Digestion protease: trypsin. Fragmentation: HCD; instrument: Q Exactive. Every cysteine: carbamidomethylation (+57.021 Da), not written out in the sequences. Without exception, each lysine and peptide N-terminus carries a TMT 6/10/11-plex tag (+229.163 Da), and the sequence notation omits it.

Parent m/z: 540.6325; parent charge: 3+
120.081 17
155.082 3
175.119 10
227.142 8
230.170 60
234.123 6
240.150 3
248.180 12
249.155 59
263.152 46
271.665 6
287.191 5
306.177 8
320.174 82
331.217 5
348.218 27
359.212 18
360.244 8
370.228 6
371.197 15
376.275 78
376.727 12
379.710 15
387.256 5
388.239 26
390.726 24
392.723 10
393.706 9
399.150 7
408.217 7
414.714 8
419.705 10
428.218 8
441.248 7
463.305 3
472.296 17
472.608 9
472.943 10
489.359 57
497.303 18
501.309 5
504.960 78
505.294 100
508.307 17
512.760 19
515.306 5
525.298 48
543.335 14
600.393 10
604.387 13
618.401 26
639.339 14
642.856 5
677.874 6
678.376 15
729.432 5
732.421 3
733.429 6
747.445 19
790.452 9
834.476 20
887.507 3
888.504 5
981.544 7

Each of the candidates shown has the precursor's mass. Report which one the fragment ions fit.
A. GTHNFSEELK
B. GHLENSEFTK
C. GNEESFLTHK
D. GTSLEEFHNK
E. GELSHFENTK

Select A (GTHNFSEELK).

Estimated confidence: 99%
Annotated peaks:
| m/z | ion |
|---|---|
| 120.081 | imm(F) |
| 230.170 | intact tag |
| 263.152 | b3²⁺ |
| 287.191 | b1 |
| 320.174 | b4²⁺ |
| 360.244 | a2 |
| 370.228 | b2-H2O |
| 376.275 | y1 |
| 388.239 | b2 |
| 393.706 | b5²⁺ |
| 428.218 | b6-H2O²⁺ |
| 489.359 | y2 |
| 497.303 | a3 |
| 525.298 | b3 |
| 600.393 | y3-H2O |
| 618.401 | y3 |
| 639.339 | b4 |
| 729.432 | y4-H2O |
| 747.445 | y4 |
| 834.476 | y5 |
| 981.544 | y6 |